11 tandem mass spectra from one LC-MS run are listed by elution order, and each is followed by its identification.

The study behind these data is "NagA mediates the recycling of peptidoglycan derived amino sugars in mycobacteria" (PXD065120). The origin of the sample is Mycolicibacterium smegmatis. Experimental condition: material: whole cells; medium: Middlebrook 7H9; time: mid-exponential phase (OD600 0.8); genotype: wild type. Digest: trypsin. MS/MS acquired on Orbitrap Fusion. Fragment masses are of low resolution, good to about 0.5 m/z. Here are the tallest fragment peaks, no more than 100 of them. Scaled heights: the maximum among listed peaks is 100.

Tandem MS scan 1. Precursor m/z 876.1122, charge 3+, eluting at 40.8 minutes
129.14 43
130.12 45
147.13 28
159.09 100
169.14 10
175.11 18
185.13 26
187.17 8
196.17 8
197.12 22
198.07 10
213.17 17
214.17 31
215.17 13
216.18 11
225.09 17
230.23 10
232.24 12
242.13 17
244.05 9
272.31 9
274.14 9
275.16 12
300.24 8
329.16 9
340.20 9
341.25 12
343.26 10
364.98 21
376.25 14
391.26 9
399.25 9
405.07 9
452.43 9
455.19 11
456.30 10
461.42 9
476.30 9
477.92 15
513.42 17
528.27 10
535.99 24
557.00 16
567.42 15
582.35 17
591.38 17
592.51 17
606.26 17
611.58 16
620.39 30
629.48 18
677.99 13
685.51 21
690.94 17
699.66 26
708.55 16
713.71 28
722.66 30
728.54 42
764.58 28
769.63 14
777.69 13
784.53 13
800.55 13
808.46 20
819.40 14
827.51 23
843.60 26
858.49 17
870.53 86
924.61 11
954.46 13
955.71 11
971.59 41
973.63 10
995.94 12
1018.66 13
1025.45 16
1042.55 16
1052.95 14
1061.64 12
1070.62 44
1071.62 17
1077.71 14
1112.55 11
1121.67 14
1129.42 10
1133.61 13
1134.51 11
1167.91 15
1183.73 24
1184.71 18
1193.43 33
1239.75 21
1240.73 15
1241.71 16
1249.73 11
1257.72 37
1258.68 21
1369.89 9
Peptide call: QLSIARDEESQWLVQDHSQTKK - very high
Annotated peaks:
m/z 147.13: y1
m/z 275.16: y2
m/z 376.25: y3
m/z 591.38: y5
m/z 728.54: y6
m/z 364.98: y6++
m/z 843.60: y7
m/z 971.59: y8
m/z 1070.62: y9
m/z 535.99: y9++
m/z 1183.73: y10
m/z 1369.89: y11
m/z 685.51: y11++
m/z 1193.43: y20++
m/z 1249.73: y21++
m/z 513.42: b5
m/z 784.53: b7
m/z 1042.55: b9
m/z 1257.72: b11
m/z 629.48: b11++
m/z 722.66: b12++
m/z 1018.66: b17++
m/z 129.14: y1-H2O
m/z 214.17: a2
m/z 870.53: p-H2O+++
m/z 159.09: immonium W
m/z 1071.62: y9 isotope
m/z 1184.71: y10 isotope
m/z 1258.68: b11 isotope

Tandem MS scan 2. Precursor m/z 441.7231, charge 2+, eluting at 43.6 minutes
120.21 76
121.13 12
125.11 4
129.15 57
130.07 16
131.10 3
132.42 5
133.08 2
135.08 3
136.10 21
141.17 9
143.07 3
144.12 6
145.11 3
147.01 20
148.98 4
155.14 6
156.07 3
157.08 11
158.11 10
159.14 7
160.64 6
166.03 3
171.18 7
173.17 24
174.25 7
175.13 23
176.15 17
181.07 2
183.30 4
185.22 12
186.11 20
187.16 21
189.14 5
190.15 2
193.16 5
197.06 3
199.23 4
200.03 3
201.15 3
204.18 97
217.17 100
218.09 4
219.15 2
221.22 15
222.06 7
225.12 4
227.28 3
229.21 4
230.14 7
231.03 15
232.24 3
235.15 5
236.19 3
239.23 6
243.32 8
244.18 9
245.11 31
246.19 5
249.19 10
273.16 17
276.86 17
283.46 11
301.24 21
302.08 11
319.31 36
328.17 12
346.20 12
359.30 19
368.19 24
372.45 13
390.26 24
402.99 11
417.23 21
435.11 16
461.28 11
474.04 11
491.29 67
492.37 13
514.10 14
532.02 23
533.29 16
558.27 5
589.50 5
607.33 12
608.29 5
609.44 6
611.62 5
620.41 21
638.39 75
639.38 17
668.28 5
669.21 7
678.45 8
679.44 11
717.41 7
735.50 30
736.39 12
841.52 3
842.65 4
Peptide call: TFPVSM[+15.9949]GK - high
Annotated peaks:
m/z 147.01: y1
m/z 204.18: y2
m/z 249.19: b2
m/z 346.20: b3
m/z 532.02: b5
m/z 129.15: y1-H2O
m/z 186.11: y2-H2O
m/z 231.03: b2-H2O
m/z 328.17: b3-H2O
m/z 514.10: b5-H2O
m/z 120.21: immonium F

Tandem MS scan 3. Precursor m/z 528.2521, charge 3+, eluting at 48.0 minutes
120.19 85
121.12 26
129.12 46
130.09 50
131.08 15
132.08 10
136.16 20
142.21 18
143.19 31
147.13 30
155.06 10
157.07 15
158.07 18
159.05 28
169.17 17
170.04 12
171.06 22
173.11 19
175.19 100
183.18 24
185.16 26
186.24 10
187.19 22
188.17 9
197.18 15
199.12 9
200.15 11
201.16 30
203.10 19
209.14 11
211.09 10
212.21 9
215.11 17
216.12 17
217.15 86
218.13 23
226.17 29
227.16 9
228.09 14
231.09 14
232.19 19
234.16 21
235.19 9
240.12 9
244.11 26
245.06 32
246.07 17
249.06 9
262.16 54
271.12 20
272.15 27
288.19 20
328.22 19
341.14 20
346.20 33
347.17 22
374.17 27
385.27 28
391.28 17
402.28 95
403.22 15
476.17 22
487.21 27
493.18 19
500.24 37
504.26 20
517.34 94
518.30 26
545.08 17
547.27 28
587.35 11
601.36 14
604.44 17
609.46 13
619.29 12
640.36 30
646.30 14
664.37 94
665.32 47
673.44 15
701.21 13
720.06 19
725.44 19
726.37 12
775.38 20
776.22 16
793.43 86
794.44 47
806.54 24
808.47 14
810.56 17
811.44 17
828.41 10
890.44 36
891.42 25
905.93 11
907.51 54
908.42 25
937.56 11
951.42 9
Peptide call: LDRYEEMVAEAEK - high
Annotated peaks:
m/z 147.13: y1
m/z 476.17: y4
m/z 547.27: y5
m/z 646.30: y6
m/z 385.27: b3
m/z 937.56: b7
m/z 129.12: y1-H2O
m/z 211.09: b2-H2O
m/z 201.16: a2
m/z 136.16: immonium Y

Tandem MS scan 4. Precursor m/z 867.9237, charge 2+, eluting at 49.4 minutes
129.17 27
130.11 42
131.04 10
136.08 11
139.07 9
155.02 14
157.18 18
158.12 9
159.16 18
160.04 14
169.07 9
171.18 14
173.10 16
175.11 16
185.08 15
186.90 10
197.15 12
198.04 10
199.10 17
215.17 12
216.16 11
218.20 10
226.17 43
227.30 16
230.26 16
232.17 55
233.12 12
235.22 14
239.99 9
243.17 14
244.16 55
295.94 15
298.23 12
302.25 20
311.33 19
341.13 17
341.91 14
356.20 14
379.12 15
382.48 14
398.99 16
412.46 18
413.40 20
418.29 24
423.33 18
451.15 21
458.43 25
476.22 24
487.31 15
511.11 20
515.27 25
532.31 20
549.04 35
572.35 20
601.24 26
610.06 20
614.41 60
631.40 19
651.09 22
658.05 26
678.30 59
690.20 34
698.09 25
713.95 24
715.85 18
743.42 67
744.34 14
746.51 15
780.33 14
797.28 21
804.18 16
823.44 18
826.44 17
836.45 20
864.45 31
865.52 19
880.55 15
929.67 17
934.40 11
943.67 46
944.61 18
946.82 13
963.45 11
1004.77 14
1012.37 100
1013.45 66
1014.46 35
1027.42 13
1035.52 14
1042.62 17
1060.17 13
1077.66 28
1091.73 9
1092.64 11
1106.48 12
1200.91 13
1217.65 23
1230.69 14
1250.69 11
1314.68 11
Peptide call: GVSLPGM[+15.9949]NVSVPAM[+15.9949]SEK - very high
Annotated peaks:
m/z 678.30: y6
m/z 864.45: y8
m/z 963.45: y9
m/z 1077.66: y10
m/z 690.20: y13++
m/z 746.51: y14++
m/z 157.18: b2
m/z 244.16: b3
m/z 130.11: y1-NH3
m/z 139.07: b2-H2O
m/z 226.17: b3-H2O
m/z 129.17: a2 or y1-H2O
m/z 865.52: y8 isotope

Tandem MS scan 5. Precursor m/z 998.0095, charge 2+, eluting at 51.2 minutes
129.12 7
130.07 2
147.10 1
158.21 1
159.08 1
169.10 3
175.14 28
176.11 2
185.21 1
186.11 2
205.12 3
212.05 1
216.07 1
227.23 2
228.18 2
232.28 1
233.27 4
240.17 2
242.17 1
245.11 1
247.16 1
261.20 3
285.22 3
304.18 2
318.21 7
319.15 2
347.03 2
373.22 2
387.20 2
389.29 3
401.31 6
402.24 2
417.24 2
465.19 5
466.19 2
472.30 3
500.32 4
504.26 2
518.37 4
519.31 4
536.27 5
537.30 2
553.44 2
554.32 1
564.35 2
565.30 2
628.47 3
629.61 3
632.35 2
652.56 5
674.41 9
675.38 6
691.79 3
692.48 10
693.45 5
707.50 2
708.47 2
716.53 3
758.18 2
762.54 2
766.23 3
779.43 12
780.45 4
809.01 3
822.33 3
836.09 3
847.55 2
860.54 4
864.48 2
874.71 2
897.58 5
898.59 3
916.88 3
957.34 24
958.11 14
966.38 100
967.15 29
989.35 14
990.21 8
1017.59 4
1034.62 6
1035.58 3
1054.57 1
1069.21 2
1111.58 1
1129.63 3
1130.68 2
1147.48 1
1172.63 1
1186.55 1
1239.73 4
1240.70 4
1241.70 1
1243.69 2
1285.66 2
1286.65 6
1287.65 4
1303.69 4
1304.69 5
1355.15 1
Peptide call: FLGM[+15.9949]VKPGDQVDFRVDR - very high
Annotated peaks:
m/z 175.14: y1
m/z 389.29: y3
m/z 1034.62: y8
m/z 716.53: y12++
m/z 261.20: b2
m/z 318.21: b3
m/z 465.19: b4
m/z 564.35: b5
m/z 1017.59: y8-NH3
m/z 233.27: a2
m/z 674.41: b6-H2O or y5-H2O
m/z 692.48: y5 or b6
m/z 989.35: p-H2O++
m/z 1035.58: y8 isotope

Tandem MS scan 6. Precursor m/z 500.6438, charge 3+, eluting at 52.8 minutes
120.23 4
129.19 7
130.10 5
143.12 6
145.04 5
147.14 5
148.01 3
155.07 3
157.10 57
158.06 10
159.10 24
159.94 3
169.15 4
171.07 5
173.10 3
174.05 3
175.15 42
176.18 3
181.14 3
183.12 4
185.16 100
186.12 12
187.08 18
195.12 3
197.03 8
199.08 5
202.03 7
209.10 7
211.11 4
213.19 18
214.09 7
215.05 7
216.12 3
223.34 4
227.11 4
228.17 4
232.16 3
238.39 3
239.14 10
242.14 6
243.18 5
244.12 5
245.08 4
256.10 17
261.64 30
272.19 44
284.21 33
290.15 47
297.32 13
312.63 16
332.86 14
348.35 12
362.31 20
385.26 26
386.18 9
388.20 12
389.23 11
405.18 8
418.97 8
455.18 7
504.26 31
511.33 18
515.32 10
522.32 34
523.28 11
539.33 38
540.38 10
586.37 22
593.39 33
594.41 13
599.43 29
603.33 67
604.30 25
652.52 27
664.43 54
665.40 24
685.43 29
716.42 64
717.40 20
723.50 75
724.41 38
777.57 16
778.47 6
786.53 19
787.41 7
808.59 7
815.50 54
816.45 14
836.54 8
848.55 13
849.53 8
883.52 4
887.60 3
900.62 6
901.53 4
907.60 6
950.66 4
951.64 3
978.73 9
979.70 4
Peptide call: SRVPVLAIAAHIPR - very high
Annotated peaks:
m/z 175.15: y1
m/z 272.19: y2
m/z 385.26: y3
m/z 522.32: y4
m/z 593.39: y5
m/z 297.32: y5++
m/z 664.43: y6
m/z 332.86: y6++
m/z 777.57: y7
m/z 848.55: y8
m/z 539.33: b5
m/z 652.52: b6
m/z 723.50: b7
m/z 362.31: b7++
m/z 836.54: b8
m/z 418.97: b8++
m/z 907.60: b9
m/z 978.73: b10
m/z 157.10: y1-H2O
m/z 504.26: y4-H2O
m/z 227.11: b2-NH3
m/z 511.33: a5
m/z 386.18: y3 isotope
m/z 523.28: y4 isotope
m/z 540.38: b5 isotope
m/z 594.41: y5 isotope
m/z 665.40: y6 isotope
m/z 724.41: b7 isotope
m/z 778.47: y7 isotope
m/z 849.53: y8 isotope
m/z 979.70: b10 isotope

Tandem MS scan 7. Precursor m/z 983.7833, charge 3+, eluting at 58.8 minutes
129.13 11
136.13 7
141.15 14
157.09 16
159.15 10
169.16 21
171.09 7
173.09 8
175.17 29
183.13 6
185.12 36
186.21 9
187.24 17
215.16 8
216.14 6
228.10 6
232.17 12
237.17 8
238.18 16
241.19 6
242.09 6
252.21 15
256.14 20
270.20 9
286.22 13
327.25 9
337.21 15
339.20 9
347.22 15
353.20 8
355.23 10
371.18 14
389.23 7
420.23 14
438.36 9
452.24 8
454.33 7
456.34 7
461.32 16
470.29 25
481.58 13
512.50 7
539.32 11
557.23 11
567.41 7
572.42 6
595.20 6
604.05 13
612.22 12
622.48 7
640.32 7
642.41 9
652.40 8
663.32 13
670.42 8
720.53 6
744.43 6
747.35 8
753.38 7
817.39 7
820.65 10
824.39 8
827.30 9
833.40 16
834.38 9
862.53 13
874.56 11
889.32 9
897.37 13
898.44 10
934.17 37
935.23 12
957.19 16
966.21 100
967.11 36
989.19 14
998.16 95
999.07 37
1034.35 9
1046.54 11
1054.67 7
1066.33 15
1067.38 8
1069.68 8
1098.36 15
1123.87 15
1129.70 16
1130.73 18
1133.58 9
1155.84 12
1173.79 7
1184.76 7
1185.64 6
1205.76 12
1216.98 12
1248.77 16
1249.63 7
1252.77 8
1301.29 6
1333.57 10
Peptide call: LATPASVDSIPSSAM[+15.9949]QEDHVSM[+15.9949]GWSSAR - very high
Annotated peaks:
m/z 175.17: y1
m/z 420.23: y4
m/z 663.32: y6
m/z 897.37: y8
m/z 1133.58: y10
m/z 567.41: y10++
m/z 753.38: y13++
m/z 862.53: y15++
m/z 998.16: y18++
m/z 1054.67: y19++
m/z 1098.36: y20++
m/z 1155.84: y21++
m/z 185.12: b2
m/z 286.22: b3
m/z 454.33: b5
m/z 622.48: b7-H2O
m/z 824.39: b9-H2O
m/z 157.09: a2 or y1-H2O
m/z 1248.77: y23++ or y11
m/z 159.15: immonium W

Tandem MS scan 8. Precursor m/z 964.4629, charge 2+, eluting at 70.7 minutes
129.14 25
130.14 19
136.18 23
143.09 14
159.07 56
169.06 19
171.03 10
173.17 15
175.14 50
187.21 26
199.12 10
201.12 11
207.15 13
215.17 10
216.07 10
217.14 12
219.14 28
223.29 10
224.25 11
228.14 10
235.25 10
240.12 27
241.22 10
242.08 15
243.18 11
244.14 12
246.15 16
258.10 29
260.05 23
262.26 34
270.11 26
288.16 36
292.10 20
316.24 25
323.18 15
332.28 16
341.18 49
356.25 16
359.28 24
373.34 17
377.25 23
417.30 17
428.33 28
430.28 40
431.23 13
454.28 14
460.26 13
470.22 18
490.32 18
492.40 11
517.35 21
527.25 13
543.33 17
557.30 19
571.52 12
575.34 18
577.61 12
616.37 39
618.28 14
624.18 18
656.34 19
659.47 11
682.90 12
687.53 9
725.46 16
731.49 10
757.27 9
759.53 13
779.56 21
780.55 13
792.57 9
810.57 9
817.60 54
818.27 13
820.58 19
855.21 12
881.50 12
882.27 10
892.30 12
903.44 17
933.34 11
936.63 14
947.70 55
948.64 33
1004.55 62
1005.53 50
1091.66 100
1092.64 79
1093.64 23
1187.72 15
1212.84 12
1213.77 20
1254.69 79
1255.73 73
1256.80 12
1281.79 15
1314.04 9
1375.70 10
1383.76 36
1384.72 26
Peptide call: VSATWEYSGPAYGEAIAR - very high
Annotated peaks:
m/z 175.14: y1
m/z 246.15: y2
m/z 430.28: y4
m/z 616.37: y6
m/z 779.56: y7
m/z 947.70: y9
m/z 1004.55: y10
m/z 1091.66: y11
m/z 1254.69: y12
m/z 1383.76: y13
m/z 187.21: b2
m/z 258.10: b3
m/z 169.06: b2-H2O
m/z 240.12: b3-H2O
m/z 527.25: b5-H2O
m/z 656.34: b6-H2O
m/z 517.35: a5
m/z 341.18: b4-H2O or y3-H2O
m/z 359.28: b4 or y3
m/z 136.18: immonium Y
m/z 431.23: y4 isotope
m/z 780.55: y7 isotope
m/z 948.64: y9 isotope
m/z 1005.53: y10 isotope
m/z 1092.64: y11 isotope
m/z 1255.73: y12 isotope
m/z 1384.72: y13 isotope

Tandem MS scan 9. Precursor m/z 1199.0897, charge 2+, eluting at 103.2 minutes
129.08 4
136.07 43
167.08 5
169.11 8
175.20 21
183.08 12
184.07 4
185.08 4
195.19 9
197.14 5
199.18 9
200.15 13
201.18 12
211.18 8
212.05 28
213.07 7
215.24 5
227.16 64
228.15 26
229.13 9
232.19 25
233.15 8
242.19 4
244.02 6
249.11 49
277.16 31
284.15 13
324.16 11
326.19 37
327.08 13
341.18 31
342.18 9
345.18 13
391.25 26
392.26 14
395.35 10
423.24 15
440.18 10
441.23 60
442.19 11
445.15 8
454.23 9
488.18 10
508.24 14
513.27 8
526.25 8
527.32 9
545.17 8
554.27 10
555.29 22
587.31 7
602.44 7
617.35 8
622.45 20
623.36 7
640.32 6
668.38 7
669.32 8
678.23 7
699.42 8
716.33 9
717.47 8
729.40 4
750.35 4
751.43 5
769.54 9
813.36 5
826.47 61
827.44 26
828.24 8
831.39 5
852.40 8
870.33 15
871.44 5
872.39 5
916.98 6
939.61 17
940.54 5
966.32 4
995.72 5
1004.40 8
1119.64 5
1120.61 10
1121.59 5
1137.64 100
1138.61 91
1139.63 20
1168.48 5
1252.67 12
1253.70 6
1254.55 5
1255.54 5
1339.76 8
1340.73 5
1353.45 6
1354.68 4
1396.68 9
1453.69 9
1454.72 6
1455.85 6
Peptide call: YLNPEVDLGGSDPTIGFNYLGR - very high
Annotated peaks:
m/z 175.20: y1
m/z 232.19: y2
m/z 345.18: y3
m/z 508.24: y4
m/z 622.45: y5
m/z 769.54: y6
m/z 826.47: y7
m/z 939.61: y8
m/z 1137.64: y10
m/z 1252.67: y11
m/z 1396.68: y13
m/z 1453.69: y14
m/z 277.16: b2
m/z 391.25: b3
m/z 488.18: b4
m/z 617.35: b5
m/z 716.33: b6
m/z 831.39: b7
m/z 215.24: y2-NH3
m/z 751.43: y6-H2O
m/z 1119.64: y10-H2O
m/z 1120.61: y10-NH3
m/z 699.42: b6-NH3
m/z 813.36: b7-H2O
m/z 249.11: a2
m/z 623.36: y5 isotope
m/z 827.44: y7 isotope
m/z 940.54: y8 isotope
m/z 1121.59: y10-NH3 isotope
m/z 1138.61: y10 isotope
m/z 1253.70: y11 isotope
m/z 1454.72: y14 isotope

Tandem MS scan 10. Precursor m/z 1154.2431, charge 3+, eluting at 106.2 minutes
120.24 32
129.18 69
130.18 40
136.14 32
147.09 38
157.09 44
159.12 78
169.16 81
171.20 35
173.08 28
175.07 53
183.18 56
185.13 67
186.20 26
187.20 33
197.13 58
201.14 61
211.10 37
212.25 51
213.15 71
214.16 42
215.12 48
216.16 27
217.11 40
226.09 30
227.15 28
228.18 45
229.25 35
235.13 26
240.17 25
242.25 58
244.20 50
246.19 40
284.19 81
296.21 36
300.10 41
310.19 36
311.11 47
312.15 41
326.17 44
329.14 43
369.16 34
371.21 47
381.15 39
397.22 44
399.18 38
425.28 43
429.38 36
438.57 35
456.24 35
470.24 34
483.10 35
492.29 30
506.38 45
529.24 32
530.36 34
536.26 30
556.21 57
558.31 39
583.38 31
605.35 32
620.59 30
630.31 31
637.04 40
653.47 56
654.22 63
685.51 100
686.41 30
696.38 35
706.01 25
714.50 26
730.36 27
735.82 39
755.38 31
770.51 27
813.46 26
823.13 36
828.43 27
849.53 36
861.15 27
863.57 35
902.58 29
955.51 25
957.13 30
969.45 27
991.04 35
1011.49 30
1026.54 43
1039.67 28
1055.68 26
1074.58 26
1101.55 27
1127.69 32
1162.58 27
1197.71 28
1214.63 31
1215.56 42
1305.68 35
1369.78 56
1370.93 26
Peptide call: WNPWLLTAHGYAVLMPDPALSTGYGQDFIAR - high
Annotated peaks:
m/z 175.07: y1
m/z 246.19: y2
m/z 506.38: y4
m/z 969.45: y8
m/z 1026.54: y9
m/z 1127.69: y10
m/z 1214.63: y11
m/z 706.01: b12++
m/z 157.09: y1-H2O
m/z 228.18: y2-H2O
m/z 1162.58: y22-H2O++
m/z 1101.55: b9-H2O
m/z 120.24: immonium F
m/z 136.14: immonium Y
m/z 159.12: immonium W

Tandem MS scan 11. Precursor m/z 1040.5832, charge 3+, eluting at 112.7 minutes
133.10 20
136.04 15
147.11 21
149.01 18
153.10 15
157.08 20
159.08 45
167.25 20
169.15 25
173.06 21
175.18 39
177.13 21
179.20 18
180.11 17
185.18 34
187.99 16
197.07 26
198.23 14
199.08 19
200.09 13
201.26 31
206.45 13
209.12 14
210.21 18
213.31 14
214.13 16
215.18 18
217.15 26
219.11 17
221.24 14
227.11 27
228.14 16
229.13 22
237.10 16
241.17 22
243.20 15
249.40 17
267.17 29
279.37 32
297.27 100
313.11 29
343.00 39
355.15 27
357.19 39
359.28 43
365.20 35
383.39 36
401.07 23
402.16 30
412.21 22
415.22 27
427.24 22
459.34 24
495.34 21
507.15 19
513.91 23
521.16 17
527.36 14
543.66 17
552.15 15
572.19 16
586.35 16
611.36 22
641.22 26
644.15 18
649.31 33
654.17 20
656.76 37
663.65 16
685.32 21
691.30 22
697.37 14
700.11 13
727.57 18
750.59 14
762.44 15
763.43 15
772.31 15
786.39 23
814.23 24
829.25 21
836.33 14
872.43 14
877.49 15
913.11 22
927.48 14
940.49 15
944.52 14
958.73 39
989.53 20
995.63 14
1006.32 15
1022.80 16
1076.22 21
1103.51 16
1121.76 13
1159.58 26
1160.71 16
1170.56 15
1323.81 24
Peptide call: LIWVETPTNPLLNVADIAGIVQIASSTGVK - high
Annotated peaks:
m/z 147.11: y1
m/z 649.31: y7
m/z 762.44: y8
m/z 989.53: y10
m/z 1159.58: y12
m/z 227.11: b2
m/z 641.22: b5
m/z 940.49: b8
m/z 229.13: y2-NH3
m/z 209.12: b2-H2O
m/z 199.08: a2
m/z 872.43: y9-H2O or y18++
m/z 159.08: immonium W
m/z 1160.71: y12 isotope